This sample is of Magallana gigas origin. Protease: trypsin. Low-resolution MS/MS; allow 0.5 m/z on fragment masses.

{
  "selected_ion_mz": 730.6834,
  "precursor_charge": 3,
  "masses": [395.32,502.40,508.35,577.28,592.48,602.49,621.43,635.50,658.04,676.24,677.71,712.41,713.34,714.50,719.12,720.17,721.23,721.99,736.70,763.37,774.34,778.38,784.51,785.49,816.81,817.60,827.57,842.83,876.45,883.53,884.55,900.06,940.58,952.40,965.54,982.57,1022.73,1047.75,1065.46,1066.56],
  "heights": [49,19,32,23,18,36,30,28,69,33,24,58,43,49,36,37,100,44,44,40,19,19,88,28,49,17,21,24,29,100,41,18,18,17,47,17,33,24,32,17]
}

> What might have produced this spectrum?
HYLQGDLLENMIQENMNK
Estimated confidence: confident, 99%

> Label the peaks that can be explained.
- y5, 635.50
- y6, 763.37
- y7, 876.45
- b7, 827.57
- b8, 940.58
- b10++, 592.48
- b11++, 658.04
- b13++, 778.38
- b14++, 842.83
- b15++, 900.06
- b16++, 965.54
- b17++, 1022.73
- b6 or b12++, 714.50

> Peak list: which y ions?
y5, y6 and y7.

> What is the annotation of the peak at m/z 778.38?
Identity of m/z 778.38: b13++ - the first 13 residues (HYLQGDLLENMIQ), charge 2+.